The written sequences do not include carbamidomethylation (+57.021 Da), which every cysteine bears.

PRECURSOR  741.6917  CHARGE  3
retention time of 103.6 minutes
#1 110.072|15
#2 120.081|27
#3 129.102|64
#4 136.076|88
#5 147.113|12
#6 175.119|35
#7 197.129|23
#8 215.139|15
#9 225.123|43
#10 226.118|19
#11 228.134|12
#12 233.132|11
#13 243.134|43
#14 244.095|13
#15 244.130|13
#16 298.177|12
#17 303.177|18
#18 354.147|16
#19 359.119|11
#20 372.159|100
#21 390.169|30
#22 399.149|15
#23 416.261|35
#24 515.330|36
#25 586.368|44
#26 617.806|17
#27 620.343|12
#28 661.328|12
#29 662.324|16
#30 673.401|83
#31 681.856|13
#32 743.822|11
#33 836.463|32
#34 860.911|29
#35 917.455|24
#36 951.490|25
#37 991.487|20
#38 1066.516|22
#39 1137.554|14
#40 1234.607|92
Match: (+27.99)-TLM(+15.99)LNEDKPADDYSAVLQR
Confidence in the match: highly likely
Not ruled out: T(+27.99)LM(+15.99)LNEDKPADDYSAVLQR - less likely
Positional isomers that this scan does not fully resolve.
PTMs: formylation on the N-terminus and oxidation on M3
Molecular formula: C94H151N25O35S
Monoisotopic mass: 2222.0525 Da
Precursor error: +0.3 ppm
Backbone bonds with an ion: 15 of 18
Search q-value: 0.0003
Protein's organism: Mus musculus
Precursor neutral mass: 2222.053 Da
Stretches of unproven order: T1-L2, N5-D7
Annotation (top candidate): 136.076 is immonium Y, 175.119 is y1, 215.139 is a2, 225.123 is b2-H2O, 228.134 is internal LN, 243.134 is b2, 244.095 is internal NE, 244.130 is internal DK, 303.177 is y2, 359.119 is internal NED, 372.159 is b3-H2O, 390.169 is b3, 399.149 is internal PADD, 416.261 is y3, 515.330 is y4, 586.368 is y5, 617.806 is y11++, 673.401 is y6, 681.856 is y12++, 836.463 is y7, 860.911 is y15++, 917.455 is y16++, 951.490 is y8, 1066.516 is y9, 1137.554 is y10, 1234.607 is y11

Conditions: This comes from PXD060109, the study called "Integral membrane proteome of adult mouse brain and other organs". The origin of the sample is Mus musculus. Conditions of this sample: genotype: wild type; material: heart; extract: integral membrane fraction (carbonate-extracted); time: adult. Digested with trypsin.